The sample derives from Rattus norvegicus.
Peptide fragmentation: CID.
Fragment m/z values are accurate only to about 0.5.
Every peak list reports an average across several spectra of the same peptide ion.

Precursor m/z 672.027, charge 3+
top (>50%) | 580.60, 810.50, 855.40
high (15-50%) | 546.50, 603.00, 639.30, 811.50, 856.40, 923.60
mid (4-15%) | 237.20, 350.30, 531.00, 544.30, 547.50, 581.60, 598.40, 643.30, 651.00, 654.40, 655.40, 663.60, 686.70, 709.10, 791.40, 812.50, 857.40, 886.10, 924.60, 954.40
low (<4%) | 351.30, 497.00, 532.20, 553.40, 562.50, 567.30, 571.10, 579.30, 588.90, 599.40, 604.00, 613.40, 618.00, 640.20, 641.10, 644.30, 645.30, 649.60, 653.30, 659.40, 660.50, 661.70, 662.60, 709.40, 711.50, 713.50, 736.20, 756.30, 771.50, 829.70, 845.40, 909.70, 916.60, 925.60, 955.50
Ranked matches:
1) VPEM(ox)AVPDVHLPDIQLPK (99%)
Mods: oxidation on M4
Elemental formula: C91H148N22O27S
Calculated mass: 2013.0605 Da
Explained intensity: 73%
Protein: Periaxin (Prx, Q63425)
Position in protein: 544-561
Protein's organism: Rattus norvegicus
Order not shown by the fragments: P2-M4, P7-D8, I14-L16, P17-K18
Ion assignments:
| m/z | ion |
|---|---|
| 531.00 | y9++ |
| 544.30 | b5 |
| 546.50 | b10++ |
| 580.60 | y10++ |
| 598.40 | y5 |
| 599.40 | y5 M+1 |
| 603.00 | b11++ |
| 639.30 | y17+++ |
| 643.30 | b6 |
| 644.30 | b6 M+1 |
| 713.50 | y6 |
| 771.50 | y14++ |
| 810.50 | y7 |
| 811.50 | y7 M+1 |
| 855.40 | b8 |
| 856.40 | b8 M+1 |
| 886.10 | b16++ |
| 923.60 | y8 |
| 924.60 | y8 M+1 |
| 954.40 | b9 |
| 955.50 | b9 M+1 |